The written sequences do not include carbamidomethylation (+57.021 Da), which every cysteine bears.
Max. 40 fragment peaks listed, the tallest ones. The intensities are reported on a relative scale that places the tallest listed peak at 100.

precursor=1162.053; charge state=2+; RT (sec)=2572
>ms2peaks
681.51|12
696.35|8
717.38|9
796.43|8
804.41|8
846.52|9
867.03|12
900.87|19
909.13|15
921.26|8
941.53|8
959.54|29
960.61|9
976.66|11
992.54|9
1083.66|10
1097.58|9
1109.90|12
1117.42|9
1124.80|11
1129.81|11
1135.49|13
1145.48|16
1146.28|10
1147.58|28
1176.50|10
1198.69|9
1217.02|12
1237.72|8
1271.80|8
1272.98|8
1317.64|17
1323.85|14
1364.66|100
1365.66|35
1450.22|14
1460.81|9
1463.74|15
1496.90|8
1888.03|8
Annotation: 796.43 is y6, 1364.66 is y12, 1463.74 is y13 +V, 976.66 is y17(2+), 1097.58 is y19(2+) +IE, 959.54 is b8, 1198.69 is b11 +PAA, 992.54 is y8-H2O, 696.35 is b6-NH3, 941.53 is b8-H2O, 960.61 is b8 isotope, 1365.66 is y12 isotope
Top candidate: EIEVLEFVPAADVDPMMFDR
Chance of being right: 0.90
Formula: C104H159N23O33S2
Explained intensity: 43%
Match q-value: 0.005
Protein match: Non-homologous end joining protein Ku (mku, P9WKD9)
Stretches of unproven order: I2-E3, V4-F7, P9-A11, D12-D14, P15-R20

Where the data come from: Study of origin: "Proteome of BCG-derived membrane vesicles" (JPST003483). The sample material stems from Mycobacterium tuberculosis variant bovis BCG. Recorded for this sample: strain: BCG; material: membrane vesicles; extract: SDS-PAGE in-gel tryptic digest. Digestion: trypsin. The mass spectrometer was LTQ Orbitrap Velos Pro. Fragment masses are of low resolution, good to about 0.5 m/z.